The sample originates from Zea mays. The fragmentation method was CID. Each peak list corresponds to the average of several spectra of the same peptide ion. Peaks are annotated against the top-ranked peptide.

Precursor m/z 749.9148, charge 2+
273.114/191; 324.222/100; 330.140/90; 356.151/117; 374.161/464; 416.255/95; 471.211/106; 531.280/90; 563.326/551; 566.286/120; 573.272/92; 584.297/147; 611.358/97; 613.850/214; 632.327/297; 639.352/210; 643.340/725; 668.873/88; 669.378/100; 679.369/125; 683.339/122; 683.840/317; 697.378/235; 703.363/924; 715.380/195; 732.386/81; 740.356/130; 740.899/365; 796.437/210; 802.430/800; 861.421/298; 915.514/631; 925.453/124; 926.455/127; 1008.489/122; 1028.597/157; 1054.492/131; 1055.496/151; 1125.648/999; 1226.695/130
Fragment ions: 416.255 y4, 531.280 y5 +D, 632.327 y6 +T, 703.363 y7 +A, 802.430 y8 +V, 915.514 y9 +L, 1028.597 y10 +I, 1125.648 y11 +P, 563.326 y11^2+, 1226.695 y12 +T, 613.850 y12^2+, 273.114 b3 +SGQ, 374.161 b4 +T, 471.211 b5 +P, 584.297 b6 +I, 697.378 b7 +L, 796.437 b8 +V, 668.873 y13-18^2+, 356.151 b4-18, 566.286 b6-18, 679.369 b7-18, 669.378 a7, 740.899 precursor-18^2+, 324.222 internal PIL
Top hit: SGQTPILVATDVAAR [0.99]
PTMs: none; Elemental formula: C64H111N19O22; Cleavages seen: 9 of 14